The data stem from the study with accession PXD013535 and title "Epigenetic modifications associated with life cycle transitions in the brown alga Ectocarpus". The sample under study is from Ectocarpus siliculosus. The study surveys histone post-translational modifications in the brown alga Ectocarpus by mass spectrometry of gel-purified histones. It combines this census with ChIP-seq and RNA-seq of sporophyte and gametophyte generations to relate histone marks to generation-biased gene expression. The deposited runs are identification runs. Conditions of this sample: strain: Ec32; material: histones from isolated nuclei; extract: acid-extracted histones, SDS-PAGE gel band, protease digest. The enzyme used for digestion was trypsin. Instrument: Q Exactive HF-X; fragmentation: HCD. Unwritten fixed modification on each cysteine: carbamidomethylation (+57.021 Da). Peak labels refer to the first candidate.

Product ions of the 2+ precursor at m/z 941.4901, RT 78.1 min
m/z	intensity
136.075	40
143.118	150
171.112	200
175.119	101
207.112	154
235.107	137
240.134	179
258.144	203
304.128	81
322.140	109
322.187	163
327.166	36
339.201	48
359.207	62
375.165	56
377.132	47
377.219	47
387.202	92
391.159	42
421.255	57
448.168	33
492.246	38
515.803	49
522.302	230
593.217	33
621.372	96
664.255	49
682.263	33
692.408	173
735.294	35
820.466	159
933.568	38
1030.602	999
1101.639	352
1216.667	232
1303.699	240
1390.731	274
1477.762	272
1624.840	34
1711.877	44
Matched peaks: 1030.602 [y9], 1101.639 [y10], 1390.731 [y13], 1477.762 [y14], 1303.699 [y12], 1216.667 [y11], 522.302 [y4], 258.144 [b3], 171.112 [b2], 240.134 [b3-H2O], 692.408 [y6], 322.187 [y2], 820.466 [y7], 207.112 [internal-SF-CO], 143.118 [a2], 235.107 [internal-SF], 322.140 [internal-SFS], 175.119 [y1], 621.372 [y5], 387.202 [b4-H2O], 304.128 [internal-SFS-H2O], 421.255 [y3], 515.803 [y9²⁺], 339.201 [internal-PIQ], 377.132 [internal-SSSD], 1711.877 [y16], 492.246 [b5], 1624.840 [y15]
Ranking:
* AVSFSSSDAPIQAVTVFR [almost certain, 99%]
Chemical formula: C84H132N22O27; Mass error: +1.3 ppm; Bonds covered: 15 of 17; Measured neutral mass: 1880.966 Da